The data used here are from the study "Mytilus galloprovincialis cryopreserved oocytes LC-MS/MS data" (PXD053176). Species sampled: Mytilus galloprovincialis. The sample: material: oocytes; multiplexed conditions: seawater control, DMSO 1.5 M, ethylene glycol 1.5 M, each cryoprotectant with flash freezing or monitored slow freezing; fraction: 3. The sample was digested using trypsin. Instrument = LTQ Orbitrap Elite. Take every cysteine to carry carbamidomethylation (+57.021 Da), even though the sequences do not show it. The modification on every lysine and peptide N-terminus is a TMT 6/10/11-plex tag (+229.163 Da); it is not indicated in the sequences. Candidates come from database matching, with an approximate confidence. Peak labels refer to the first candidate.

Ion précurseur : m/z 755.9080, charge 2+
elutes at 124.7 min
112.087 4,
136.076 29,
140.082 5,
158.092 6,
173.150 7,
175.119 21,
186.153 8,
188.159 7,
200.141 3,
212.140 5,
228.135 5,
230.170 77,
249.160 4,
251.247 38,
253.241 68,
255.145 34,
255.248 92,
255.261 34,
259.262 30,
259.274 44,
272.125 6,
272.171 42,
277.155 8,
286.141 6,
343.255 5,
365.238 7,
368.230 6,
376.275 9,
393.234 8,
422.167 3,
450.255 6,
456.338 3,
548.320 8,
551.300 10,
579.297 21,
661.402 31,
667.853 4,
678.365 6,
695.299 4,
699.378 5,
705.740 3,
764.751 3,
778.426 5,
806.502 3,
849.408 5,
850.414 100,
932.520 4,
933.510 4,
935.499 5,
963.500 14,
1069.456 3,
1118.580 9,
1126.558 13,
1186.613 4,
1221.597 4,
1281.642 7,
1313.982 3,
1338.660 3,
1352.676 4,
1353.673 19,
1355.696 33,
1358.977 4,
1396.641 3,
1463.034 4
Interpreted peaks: imm(R-NH3) = 112.087, imm(Y) = 136.076, y1-NH3 = 158.092, y1 = 175.119, tag ion = 230.170, y2-NH3 = 255.145, internal VGD = 272.125, y2 = 272.171, internal GEV = 286.141, a1 = 365.238, y3-NH3 = 368.230, b1 = 393.234, b2 = 450.255, y4 = 548.320, a3 = 551.300, b3 = 579.297, y5 = 661.402, b4 = 678.365, b6 = 850.414, y8 = 932.520, a7 = 935.499, b7 = 963.500, y10 = 1118.580, b8 = 1126.558
Candidate sequences: {"YGEVGDIYIPR": 0.99}
PTMs: only the fixed ones | Chemical formula: C67[13C]4H108N15[15N]O20 | Mass error: -1.0 ppm | Intensity explained: 48% | Bond coverage: 9 of 10 | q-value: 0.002 | Source protein: Splicing factor, arginine/serine-rich 2 (MGAL_10B028012, A0A8B6BML0) | Residues: 37-47 | Species: Mytilus galloprovincialis | Precursor neutral mass: 1509.801 Da | Residues the ladder does not order: G5-D6